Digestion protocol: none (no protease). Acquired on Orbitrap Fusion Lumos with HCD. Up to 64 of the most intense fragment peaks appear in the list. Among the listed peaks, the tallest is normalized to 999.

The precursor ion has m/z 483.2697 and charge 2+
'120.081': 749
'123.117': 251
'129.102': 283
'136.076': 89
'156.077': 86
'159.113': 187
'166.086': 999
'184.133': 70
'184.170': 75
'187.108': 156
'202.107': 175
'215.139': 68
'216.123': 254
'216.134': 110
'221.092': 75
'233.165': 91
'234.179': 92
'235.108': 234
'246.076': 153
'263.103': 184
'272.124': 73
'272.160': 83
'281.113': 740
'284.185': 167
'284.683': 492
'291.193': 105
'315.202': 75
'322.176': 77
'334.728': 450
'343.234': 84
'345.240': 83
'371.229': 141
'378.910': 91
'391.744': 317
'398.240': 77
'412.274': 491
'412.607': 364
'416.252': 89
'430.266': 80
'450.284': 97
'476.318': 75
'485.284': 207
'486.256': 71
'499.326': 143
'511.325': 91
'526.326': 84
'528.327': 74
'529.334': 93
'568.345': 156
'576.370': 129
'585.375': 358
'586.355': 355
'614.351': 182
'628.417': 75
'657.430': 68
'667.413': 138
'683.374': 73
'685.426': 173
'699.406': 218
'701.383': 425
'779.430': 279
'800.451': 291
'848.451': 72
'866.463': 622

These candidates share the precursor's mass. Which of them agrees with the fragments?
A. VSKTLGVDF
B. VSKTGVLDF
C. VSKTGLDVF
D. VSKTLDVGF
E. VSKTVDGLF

A, peptide VSKTLGVDF. b and y ions matched in the spectrum: 11 for A, 9 for B, 9 for C, 9 for D and 7 for E.

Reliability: 99%
Assignments: 120.081 is immonium F, 159.113 is a2, 166.086 is y1, 187.108 is b2, 215.139 is TL internal, 216.134 is SK internal, 263.103 is y2-18, 272.124 is GVD internal, 272.160 is TLG internal, 281.113 is y2, 315.202 is b3, 343.234 is KTL internal, 371.229 is TLGV internal, 398.240 is b4-18, 416.252 is b4, 430.266 is SKTL internal, 511.325 is b5-18, 529.334 is b5, 568.345 is b6-18, 586.355 is b6, 657.430 is a7, 667.413 is b7-18, 685.426 is b7, 779.430 is y7, 800.451 is b8, 848.451 is y8-18, 866.463 is y8